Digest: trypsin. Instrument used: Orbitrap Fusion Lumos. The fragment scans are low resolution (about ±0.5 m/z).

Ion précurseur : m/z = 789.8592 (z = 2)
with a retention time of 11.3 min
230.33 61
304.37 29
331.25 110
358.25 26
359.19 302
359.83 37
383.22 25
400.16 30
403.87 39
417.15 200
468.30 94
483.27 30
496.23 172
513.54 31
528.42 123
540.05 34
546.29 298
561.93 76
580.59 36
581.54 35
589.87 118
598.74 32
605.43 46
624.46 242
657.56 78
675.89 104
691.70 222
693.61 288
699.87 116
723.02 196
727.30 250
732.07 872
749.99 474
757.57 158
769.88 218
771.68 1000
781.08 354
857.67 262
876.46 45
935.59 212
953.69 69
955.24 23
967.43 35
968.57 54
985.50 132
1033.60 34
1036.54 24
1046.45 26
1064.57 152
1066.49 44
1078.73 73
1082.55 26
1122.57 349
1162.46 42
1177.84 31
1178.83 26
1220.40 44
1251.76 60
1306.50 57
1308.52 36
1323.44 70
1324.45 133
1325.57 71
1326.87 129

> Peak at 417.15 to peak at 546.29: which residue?
A residue mass of 129.04, that of glutamate (E), matches the observed gap of 129.14.

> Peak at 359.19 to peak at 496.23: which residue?
Gap: 137.04 | Match: histidine (H) | Residue mass: 137.06

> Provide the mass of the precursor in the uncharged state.
1577.704 Da [(m/z − 1.00728) × 2].

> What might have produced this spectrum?
[TMT6plex]-EHQS[Phospho]LEENQR - firm

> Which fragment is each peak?
y3 417.15
y4 546.29
y7 955.24
y9 1220.40
b1 359.19
b2 496.23
b3 624.46
b7 1162.46
y3-NH3 400.16
y8-H3PO4 985.50
y8-NH3 1066.49
y9-H3PO4 1122.57
y9-H3PO4++ 561.93
b5-H3PO4++ 403.87
b6-H3PO4 935.59
b7-H3PO4 1064.57
b8-H3PO4++ 589.87
b9-H3PO4 1306.50
a1 331.25
a2 468.30
a5 876.46
parent-H2O++ 781.08

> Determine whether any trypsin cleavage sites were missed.
There are none.

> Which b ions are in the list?
b1, b2, b3 and b7.